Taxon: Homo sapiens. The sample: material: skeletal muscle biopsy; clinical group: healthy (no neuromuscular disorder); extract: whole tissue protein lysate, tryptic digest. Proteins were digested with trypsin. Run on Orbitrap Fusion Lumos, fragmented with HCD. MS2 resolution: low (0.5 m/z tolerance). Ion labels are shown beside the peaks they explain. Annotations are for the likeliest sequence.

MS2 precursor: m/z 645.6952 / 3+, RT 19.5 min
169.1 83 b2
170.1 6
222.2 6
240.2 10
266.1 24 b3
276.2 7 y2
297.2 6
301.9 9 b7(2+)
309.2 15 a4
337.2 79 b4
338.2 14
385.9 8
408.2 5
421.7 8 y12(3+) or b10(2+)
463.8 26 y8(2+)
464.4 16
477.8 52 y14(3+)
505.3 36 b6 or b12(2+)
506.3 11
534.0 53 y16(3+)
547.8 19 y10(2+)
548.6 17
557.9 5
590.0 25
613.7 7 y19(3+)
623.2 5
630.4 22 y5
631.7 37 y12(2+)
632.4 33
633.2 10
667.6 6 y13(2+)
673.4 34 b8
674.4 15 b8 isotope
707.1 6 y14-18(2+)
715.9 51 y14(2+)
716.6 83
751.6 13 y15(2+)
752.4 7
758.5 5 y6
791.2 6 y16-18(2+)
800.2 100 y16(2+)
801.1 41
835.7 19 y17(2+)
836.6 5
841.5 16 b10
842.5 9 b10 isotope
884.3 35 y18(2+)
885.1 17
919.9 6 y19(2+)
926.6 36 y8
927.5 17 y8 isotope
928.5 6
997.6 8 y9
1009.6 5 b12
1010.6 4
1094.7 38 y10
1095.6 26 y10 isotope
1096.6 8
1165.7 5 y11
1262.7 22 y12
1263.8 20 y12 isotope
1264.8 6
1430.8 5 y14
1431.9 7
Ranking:
1. PAPAPAPAPAPAPAKPKEEK: 99%
Mods: none; Molecular formula: C89H143N23O25; Precursor mass error: +0.6 ppm; Explained intensity: 73%; Bond coverage: 15 of 19; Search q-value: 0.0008; Source protein: Myosin light chain 1/3, skeletal muscle isoform (MYL1, P05976); Residues: 18-37; Organism: Homo sapiens; Peptide ends: one end was not made by the enzyme; Residues whose order the peaks leave open: P13-A14, P16-E18, E19-K20